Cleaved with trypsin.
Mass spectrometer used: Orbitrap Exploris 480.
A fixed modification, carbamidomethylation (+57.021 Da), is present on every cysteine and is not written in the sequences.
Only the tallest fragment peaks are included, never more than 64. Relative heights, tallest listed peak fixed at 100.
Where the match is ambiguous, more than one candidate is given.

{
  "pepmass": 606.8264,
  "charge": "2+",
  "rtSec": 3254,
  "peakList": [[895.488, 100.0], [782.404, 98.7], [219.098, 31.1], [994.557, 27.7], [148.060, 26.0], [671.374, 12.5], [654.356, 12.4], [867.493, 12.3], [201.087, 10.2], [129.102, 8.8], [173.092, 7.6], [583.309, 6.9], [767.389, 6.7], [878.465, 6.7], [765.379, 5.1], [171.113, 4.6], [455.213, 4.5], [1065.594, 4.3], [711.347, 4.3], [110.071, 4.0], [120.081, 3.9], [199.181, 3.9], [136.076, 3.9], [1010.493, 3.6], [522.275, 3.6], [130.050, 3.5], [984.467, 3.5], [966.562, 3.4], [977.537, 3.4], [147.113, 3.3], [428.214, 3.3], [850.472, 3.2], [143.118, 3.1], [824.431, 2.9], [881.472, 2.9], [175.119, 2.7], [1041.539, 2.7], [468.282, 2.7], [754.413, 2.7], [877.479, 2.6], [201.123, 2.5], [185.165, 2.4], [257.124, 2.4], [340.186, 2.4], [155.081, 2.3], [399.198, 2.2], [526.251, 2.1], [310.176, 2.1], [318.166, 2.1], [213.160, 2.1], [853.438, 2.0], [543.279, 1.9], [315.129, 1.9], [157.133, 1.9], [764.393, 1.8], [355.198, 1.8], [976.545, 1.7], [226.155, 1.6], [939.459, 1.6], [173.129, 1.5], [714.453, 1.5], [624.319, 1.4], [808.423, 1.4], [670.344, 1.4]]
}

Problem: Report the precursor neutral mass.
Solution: By the relation M = (m/z − 1.00728) × 2, M is 1211.638 Da.

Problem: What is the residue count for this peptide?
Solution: 11 residues long.

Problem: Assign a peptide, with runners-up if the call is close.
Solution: KPELDAQLVAE (confidence 99%)

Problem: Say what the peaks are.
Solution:
m/z 148.060: y1
m/z 219.098: y2
m/z 318.166: y3
m/z 226.155: b2
m/z 355.198: b3
m/z 468.282: b4
m/z 583.309: b5
m/z 782.404: b7
m/z 895.488: b8
m/z 994.557: b9
m/z 1065.594: b10
m/z 130.050: y1-H2O
m/z 201.087: y2-H2O
m/z 764.393: b7-H2O
m/z 765.379: b7-NH3
m/z 877.479: b8-H2O
m/z 878.465: b8-NH3
m/z 976.545: b9-H2O
m/z 977.537: b9-NH3
m/z 754.413: a7
m/z 867.493: a8
m/z 966.562: a9
m/z 143.118: internal VA-CO
m/z 171.113: internal VA
m/z 185.165: internal LV-CO
m/z 213.160: internal LV
m/z 315.129: internal DAQ
m/z 340.186: internal PEL
m/z 428.214: internal LDAQ
m/z 455.213: internal PELD
m/z 526.251: internal PELDA

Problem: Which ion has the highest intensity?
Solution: The ion b8 accounts for m/z 895.488: the first 8 residues (KPELDAQL), charge 1+.

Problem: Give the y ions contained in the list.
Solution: y1, y2 and y3.

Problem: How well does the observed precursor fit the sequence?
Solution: A theoretical m/z of 606.8272 puts the error at -1.3 ppm.

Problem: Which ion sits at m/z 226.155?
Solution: The peak at m/z 226.155 is assigned to b2, which represents the first 2 residues (KP), charge 1+.